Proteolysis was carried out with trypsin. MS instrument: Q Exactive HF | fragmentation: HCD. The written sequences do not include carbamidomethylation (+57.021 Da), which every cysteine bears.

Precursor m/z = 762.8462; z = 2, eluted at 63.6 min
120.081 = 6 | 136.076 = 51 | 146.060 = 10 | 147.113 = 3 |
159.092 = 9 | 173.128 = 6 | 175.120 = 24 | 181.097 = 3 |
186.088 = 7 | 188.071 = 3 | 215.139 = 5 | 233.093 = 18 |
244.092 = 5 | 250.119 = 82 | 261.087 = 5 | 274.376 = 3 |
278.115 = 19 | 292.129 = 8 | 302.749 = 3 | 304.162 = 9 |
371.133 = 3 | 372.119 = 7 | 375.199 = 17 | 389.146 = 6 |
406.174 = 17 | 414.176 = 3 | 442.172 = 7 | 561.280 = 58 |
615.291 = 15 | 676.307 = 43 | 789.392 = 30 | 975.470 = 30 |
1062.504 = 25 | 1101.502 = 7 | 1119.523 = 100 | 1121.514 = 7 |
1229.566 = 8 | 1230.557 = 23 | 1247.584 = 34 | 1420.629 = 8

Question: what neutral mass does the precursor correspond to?
1523.678 Da = 2 × (m/z − 1.00728).

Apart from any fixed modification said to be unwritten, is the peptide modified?
Negative.

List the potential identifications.
1. NYQGSWLDWAER - 99%

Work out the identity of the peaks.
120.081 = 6 ? | 136.076 = 51 immonium Y | 146.060 = 10 ? | 147.113 = 3 ? |
159.092 = 9 immonium W | 173.128 = 6 ? | 175.120 = 24 y1 | 181.097 = 3 ? |
186.088 = 7 int QG | 188.071 = 3 ? | 215.139 = 5 ? | 233.093 = 18 ? |
244.092 = 5 ? | 250.119 = 82 a2 | 261.087 = 5 b2-NH3 | 274.376 = 3 ? |
278.115 = 19 b2 | 292.129 = 8 int YQ | 302.749 = 3 ? | 304.162 = 9 y2 |
371.133 = 3 ? | 372.119 = 7 ? | 375.199 = 17 y3 | 389.146 = 6 b3-NH3 |
406.174 = 17 b3 | 414.176 = 3 ? | 442.172 = 7 ? | 561.280 = 58 y4 |
615.291 = 15 y10-H2O²⁺ | 676.307 = 43 y5 | 789.392 = 30 y6 | 975.470 = 30 y7 |
1062.504 = 25 y8 | 1101.502 = 7 ? | 1119.523 = 100 y9 | 1121.514 = 7 ? |
1229.566 = 8 y10-H2O | 1230.557 = 23 y10-NH3 | 1247.584 = 34 y10 | 1420.629 = 8 ?

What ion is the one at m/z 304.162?
m/z 304.162 is identified as y2, representing the last 2 residues (ER), charge 1+.

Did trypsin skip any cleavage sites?
There are none.

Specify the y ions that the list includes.
y1, y2, y3, y4, y5, y6, y7, y8, y9 and y10.

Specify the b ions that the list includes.
b2 and b3.